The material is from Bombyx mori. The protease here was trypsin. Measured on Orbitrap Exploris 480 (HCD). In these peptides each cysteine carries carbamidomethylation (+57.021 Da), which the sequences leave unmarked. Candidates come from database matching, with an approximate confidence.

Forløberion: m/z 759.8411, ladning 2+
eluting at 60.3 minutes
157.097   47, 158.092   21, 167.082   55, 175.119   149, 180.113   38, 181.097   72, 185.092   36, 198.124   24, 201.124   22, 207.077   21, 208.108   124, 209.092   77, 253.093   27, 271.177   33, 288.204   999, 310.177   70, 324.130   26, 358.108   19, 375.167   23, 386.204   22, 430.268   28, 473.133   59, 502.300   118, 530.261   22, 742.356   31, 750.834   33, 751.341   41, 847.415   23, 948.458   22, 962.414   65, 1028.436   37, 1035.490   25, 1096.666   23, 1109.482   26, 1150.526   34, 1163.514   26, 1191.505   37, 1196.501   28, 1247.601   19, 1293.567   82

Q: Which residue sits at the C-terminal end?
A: Residue: tyrosine (Y).

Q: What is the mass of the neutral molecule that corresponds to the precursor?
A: 1517.668 Da, obtained as 2 × (m/z − 1.00728).

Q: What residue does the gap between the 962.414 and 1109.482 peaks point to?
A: gap=147.068; residue=phenylalanine (F); residue mass=147.068

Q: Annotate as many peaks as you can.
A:
310.177 y2
530.261 y4
962.414 y8
1109.482 y9
1293.567 y11
208.108 b2-H2O
209.092 b2-NH3
1028.436 b10-H2O
1191.505 b11-H2O
198.124 a2
750.834 precursor-H2O++
751.341 precursor-H2O++ M+1

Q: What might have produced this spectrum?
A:
#1 QPPSFSSEEGYKY | 99%

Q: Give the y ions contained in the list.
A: y2, y4, y8, y9 and y11.

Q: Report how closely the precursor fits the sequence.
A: The expected m/z is 759.8410, making the error +0.1 ppm.

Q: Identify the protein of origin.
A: Putative cuticle protein (BmorCPR12, C0H6K3), residues 625 to 637.

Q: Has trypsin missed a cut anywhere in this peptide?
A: 1, after K12.